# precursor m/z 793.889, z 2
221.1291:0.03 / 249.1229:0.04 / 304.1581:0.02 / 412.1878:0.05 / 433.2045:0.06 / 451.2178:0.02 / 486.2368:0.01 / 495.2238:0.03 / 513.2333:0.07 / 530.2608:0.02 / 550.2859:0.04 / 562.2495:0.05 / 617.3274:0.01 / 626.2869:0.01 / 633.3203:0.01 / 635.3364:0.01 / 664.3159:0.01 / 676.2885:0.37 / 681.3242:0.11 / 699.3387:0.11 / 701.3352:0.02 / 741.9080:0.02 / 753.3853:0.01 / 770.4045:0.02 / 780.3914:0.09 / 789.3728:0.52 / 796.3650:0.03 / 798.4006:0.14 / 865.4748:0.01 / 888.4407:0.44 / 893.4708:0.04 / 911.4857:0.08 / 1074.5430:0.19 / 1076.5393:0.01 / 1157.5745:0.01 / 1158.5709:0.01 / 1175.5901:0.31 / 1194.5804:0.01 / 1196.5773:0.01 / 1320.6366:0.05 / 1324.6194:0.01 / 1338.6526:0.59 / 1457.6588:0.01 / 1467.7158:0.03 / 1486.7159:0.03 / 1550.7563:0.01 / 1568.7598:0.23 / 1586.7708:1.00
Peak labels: {"221.1291": "a2+", "249.1229": "b2+", "304.1581": "y2+", "412.1878": "b3+", "433.2045": "y3+", "451.2178": "internal-YTK(+58.01)", "495.2238": "b4-H2O+", "513.2333": "b4+", "550.2859": "internal-YTK(+58.01)V", "562.2495": "y4+", "676.2885": "y5+", "681.3242": "b5-H2O+", "699.3387": "b5+", "770.4045": "a6+", "780.3914": "b6-H2O+", "789.3728": "y6+", "798.4006": "b6+", "888.4407": "y7+", "893.4708": "b7-H2O+", "911.4857": "b7+", "1074.5430": "y8+", "1157.5745": "y9-H2O+", "1158.5709": "y9-NH3+", "1175.5901": "y9+", "1320.6366": "y10-H2O+", "1338.6526": "y10+", "1467.7158": "y11-H2O+", "1586.7708": "prec+"}
Call: TFYTK(+58.01)VLNEEER
Confidence: likely, 75%
Observed mass: 1585.763 Da

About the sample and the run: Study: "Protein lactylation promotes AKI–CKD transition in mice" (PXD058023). Sample origin: Mus musculus. Recorded for this sample: material: kidney. Proteolysis was carried out with trypsin. The measurements were made on timsTOF Pro. Charge deconvolution was applied to those fragments whose charge was readable.